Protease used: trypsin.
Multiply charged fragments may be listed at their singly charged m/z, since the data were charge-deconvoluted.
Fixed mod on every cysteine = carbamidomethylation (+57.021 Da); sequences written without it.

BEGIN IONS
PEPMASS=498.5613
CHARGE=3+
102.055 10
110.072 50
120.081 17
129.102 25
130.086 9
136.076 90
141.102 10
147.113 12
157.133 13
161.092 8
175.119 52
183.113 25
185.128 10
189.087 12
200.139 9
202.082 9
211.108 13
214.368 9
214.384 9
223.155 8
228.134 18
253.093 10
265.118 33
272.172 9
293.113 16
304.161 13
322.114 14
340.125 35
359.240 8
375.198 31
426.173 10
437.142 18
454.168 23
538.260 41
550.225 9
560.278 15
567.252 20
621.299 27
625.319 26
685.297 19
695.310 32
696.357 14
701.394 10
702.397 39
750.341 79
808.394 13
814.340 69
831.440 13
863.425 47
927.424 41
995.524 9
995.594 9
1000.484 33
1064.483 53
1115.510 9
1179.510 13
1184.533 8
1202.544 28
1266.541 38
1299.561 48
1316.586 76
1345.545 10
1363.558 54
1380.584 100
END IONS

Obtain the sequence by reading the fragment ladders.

Precursor record: m/z 498.5613 | charge 3+ | neutral mass 1492.662 Da.

The y series goes from the C-terminus, and its starting value is water plus a proton (19.018):
y1 175.119: +156.101 = R
y2 304.161: +129.042 = E
y3 375.198: +71.037 = A
y4 538.260: +163.062 = Y
y5 685.297: +147.037 = M(+15.99)
y6 814.340: +129.043 = E
y7 927.424: +113.084 = L/I
y8 1064.483: +137.059 = H
y9 1179.510: +115.027 = D
y10 1266.541: +87.031 = S
y11 1380.584: +114.043 = N
Remainder from the last y ion to MH+: 113.09 = L/I

The b ladder begins at 1.007 (a proton) and is read from the N-terminus:
b2 228.134: +227.127 = perhaps A + R, or L/I + N, or Q + V (order unknown)
b? 567.252: +339.118 = residues not identified by this step

With a calculated mass of 1492.662 Da, INSDHIEM[Oxidation]YAER is the matched peptide. Note that the steps do not separate L from I.

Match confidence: confident, 99%
Annotated peaks:
m/z 102.055: Imm-E
m/z 110.072: Imm-H
m/z 136.076: Imm-Y
m/z 175.119: y1
m/z 200.139: a2
m/z 202.082: internal NS
m/z 211.108: b2-NH3
m/z 228.134: b2
m/z 253.093: internal DH
m/z 304.161: y2
m/z 322.114: internal SDH-H2O
m/z 340.125: internal SDH
m/z 375.198: y3
m/z 454.168: internal NSDH
m/z 538.260: y4
m/z 550.225: b5-NH3
m/z 567.252: b5
m/z 621.299: y5-CH4SO
m/z 685.297: y5
m/z 750.341: y6-CH4SO
m/z 814.340: y6
m/z 863.425: y7-CH4SO
m/z 927.424: y7
m/z 1000.484: y8-CH4SO
m/z 1064.483: y8
m/z 1115.510: y9-CH4SO
m/z 1179.510: y9
m/z 1202.544: y10-CH4SO
m/z 1266.541: y10
m/z 1316.586: y11-CH4SO
m/z 1363.558: y11-NH3
m/z 1380.584: y11